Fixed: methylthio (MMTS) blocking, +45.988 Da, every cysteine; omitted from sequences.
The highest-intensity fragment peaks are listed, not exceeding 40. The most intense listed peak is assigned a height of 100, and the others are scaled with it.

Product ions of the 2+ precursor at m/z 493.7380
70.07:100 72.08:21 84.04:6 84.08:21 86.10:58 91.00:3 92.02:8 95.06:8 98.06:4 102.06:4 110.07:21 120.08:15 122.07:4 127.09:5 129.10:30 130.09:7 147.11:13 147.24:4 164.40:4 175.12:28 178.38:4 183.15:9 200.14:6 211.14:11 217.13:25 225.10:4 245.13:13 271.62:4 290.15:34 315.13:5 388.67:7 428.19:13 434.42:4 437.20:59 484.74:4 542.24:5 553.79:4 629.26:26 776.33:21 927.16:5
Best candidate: LPFSHDDR [confident]
Modified residues: none
Elemental formula: C43H63N13O14
Precursor mass error: -0.3 ppm
Cleavages seen: 6 of 7
From protein: arginine kinase (LOC103508767, A0A3Q0J1H2)
Residues: 287-294
Species: Diaphorina citri
Ions assigned:
P immonium 70.07
L/I immonium 86.10
H immonium 110.07
F immonium 120.08
y1 175.12
a2 183.15
b2 211.14
int(PF-28) 217.13
int(SH) 225.10
int(PF) 245.13
y4^2+ 271.62
y2 290.15
y5^2+ 315.13
y6^2+ 388.67
y7-18^2+ 428.19
y7^2+ 437.20
parent-18^2+ 484.74
y4 542.24
y5 629.26
y6 776.33

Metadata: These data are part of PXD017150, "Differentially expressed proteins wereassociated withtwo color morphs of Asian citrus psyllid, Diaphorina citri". The sample was prepared from Diaphorina citri. Proteins were digested with trypsin. Measured on Q Exactive.